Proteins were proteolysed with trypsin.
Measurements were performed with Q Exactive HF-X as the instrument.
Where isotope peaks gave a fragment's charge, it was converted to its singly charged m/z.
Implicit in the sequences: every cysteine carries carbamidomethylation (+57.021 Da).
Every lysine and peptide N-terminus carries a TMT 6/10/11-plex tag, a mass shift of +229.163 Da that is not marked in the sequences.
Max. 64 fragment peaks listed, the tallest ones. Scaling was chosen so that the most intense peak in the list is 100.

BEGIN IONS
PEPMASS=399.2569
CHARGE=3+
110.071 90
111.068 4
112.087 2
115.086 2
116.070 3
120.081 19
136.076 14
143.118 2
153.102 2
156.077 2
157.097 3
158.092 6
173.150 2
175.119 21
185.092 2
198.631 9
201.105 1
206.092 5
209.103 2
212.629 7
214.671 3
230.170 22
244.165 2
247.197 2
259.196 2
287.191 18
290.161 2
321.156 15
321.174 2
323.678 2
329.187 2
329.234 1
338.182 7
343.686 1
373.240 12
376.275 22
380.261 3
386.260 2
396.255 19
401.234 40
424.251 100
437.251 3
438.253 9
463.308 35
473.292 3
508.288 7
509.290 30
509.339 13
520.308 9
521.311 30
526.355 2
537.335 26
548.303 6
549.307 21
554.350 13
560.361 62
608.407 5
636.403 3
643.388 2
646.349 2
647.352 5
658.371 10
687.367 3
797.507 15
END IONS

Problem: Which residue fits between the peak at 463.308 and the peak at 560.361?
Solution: A gap of 97.053 fits proline (P), residue mass 97.053.

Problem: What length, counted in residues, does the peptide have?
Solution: Its length is 7 residues.

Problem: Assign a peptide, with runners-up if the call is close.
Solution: GHIVPSK
Match confidence: near certain, 98%

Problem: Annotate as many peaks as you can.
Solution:
* 376.275 = y(1)
* 463.308 = y(2)
* 560.361 = y(3)
* 287.191 = b(1)
* 424.251 = b(2)
* 212.629 = b(2) 2+
* 537.335 = b(3)
* 636.403 = b(4)
* 259.196 = a(1)
* 396.255 = a(2)
* 509.339 = a(3)
* 608.407 = a(4)
* 157.097 = internal-PS-CO
* 185.092 = internal-PS
* 110.071 = imm H
* 230.170 = intact tag

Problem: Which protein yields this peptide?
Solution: Protein mab-21-like 4 (MAB21L4, Q08AI8), residues 141 to 147.

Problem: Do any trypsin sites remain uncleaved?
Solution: There are none.